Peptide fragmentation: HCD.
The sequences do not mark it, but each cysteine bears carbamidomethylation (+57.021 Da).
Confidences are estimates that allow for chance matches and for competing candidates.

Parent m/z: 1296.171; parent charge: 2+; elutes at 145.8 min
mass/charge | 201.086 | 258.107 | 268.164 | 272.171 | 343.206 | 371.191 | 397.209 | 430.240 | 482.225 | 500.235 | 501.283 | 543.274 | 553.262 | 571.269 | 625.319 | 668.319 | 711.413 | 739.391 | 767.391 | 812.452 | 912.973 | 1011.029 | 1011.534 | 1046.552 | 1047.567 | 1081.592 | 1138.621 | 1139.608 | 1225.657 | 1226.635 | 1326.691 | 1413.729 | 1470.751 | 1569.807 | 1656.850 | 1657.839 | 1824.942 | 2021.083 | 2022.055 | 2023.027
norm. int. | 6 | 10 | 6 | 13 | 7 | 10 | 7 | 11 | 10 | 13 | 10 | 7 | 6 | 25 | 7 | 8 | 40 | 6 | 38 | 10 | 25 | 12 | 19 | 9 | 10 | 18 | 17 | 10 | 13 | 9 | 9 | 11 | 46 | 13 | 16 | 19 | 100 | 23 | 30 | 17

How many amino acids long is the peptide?
Length: 28 residues.

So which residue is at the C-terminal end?
R = arginine.

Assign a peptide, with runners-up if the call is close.
1. AELGEAPVPASVGSTSGPATTPLASAPR (0.99)

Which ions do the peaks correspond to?
1824.942 y(20) | 1470.751 y(16) | 711.413 y(7) | 767.391 b(8) | 571.269 b(6) | 912.973 y(20)++ | 2021.083 y(22) | 1011.534 y(22)++ 13C | 1081.592 y(11) | 1138.621 y(12) | 1656.850 y(18) | 1225.657 y(13) | 1569.807 y(17) | 500.235 b(5) | 272.171 y(2) | 1011.029 y(22)++ | 430.240 y(4) | 1413.729 y(15) | 371.191 b(4) | 812.452 y(8) | 258.107 internal-GEA | 501.283 y(5) | 482.225 b(5)-H2O | 1046.552 y(23)++ | 1326.691 y(14) | 668.319 b(7) | 397.209 internal-EAPV | 343.206 y(3) | 543.274 a(6) | 268.164 internal-APV | 739.391 a(8) | 201.086 b(2) | 553.262 b(6)-H2O

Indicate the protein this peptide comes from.
Splicing factor 1 (SF1, Q15637), residues 318 to 345.

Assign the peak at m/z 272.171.
That peak, m/z 272.171, is y(2): the last 2 residues (PR), charge 1+.

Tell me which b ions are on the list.
b2, b4, b5, b6, b7 and b8.

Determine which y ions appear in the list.
y2, y3, y4, y5, y7, y8, y11, y12, y13, y14, y15, y16, y17, y18, y20, y22 and y23.